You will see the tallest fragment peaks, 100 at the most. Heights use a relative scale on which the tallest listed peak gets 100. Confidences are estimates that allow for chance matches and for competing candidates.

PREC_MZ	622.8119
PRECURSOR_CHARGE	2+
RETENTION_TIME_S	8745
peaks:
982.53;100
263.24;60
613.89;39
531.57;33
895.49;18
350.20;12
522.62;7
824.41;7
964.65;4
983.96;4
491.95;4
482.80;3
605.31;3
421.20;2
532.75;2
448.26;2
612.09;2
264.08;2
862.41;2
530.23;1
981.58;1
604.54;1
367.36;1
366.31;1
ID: (+229.16)-FDQGFASPF
Match probability: 99%
Also possible: none found
PTMs: a TMT 6/10/11-plex tag on the N-terminus
Molecular formula: C57[13C]4H82N11[15N]O16
Precursor error: +1.3 ppm
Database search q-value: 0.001
Protein: Chaperonin 60 (PAPYR_10635, B0F464)
Residues: 210-218
Organism: Paratrimastix pyriformis
Observed mass: 1243.609 Da
Peptide ends: one end was not made by the enzyme
Stretches of unproven order: F1-F5, P8-F9
Fragment matches: {"y2": 263.24, "y3": 350.20, "y4": 421.20, "b5": 824.41, "b6": 895.49, "b7": 982.53, "b7-H2O": 964.65, "precursor-H2O++": 613.89}

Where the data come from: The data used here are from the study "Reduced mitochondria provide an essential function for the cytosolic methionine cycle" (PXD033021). The specimen is from Paratrimastix pyriformis. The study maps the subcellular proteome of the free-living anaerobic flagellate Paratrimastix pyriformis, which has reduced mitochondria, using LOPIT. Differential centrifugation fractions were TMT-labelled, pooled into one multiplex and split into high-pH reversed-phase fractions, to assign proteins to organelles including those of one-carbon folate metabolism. Sample details: material: cells; tmt channels: differential centrifugation subcellular fractions (LOPIT). The proteins had been digested by trypsin. Fragmentation: CID; instrument: Orbitrap Fusion. Fragment tolerance: 0.5 m/z.